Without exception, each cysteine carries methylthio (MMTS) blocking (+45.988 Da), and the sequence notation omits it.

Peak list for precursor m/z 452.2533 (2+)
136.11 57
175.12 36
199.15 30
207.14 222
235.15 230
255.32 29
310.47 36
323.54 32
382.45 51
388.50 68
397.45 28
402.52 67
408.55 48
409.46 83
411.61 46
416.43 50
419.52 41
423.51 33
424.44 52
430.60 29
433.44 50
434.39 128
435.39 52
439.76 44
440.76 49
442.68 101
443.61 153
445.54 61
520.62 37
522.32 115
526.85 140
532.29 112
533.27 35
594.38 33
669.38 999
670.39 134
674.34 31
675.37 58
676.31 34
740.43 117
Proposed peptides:
  YAFLVYK (confident)
PTMs: none
Theoretical neutral mass: 902.4902 Da
Explained intensity: 52%
Backbone bonds with an ion: 5 of 6
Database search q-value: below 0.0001
Order taken from the database: Y6-K7
Fragment ions:
a2	207.14
b2	235.15
y3	409.46
y4	522.32
b5	594.38
y5	669.38
y5 M+1	670.39
y6	740.43

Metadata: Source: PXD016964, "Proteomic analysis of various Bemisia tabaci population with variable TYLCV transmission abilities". The sample analysed here came from Bemisia tabaci. Experimental condition: material: whole adult insects; medium: cotton seedlings. Protease: trypsin. Instrument of acquisition: LTQ Orbitrap Velos. Fragment masses are of low resolution, good to about 0.5 m/z.